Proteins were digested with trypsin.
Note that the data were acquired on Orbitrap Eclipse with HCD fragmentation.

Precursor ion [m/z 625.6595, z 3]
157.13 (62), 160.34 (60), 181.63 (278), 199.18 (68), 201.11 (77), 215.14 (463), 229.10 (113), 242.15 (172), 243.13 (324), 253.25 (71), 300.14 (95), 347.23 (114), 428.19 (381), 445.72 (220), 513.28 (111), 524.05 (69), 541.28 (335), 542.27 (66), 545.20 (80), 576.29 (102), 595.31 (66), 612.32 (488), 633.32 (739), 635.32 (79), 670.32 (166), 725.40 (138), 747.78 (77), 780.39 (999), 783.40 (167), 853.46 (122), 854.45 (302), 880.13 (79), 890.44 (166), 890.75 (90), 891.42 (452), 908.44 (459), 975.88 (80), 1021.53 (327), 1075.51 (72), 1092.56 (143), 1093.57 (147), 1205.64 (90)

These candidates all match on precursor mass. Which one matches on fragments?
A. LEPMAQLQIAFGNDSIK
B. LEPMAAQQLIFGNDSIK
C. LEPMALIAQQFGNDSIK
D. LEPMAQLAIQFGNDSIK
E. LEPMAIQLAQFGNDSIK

Pick D, LEPMAQLAIQFGNDSIK.

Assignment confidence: 99%
Peak annotations: 201.11: internal-PM-CO | 215.14: a2 | 229.10: internal-PM | 242.15: internal-QL | 243.13: b2 | 300.14: internal-PMA | 347.23: y3 | 428.19: internal-PMAQ | 445.72: y8-H2O(2+) | 541.28: internal-PMAQL | 542.27: b5 | 612.32: internal-PMAQLA | 633.32: y6 | 670.32: b6 | 780.39: y7 | 783.40: b7 | 854.45: b8 | 890.44: y8-H2O | 891.42: y8-NH3 | 908.44: y8 | 1021.53: y9 | 1092.56: y10 | 1093.57: y10 iso1 | 1205.64: y11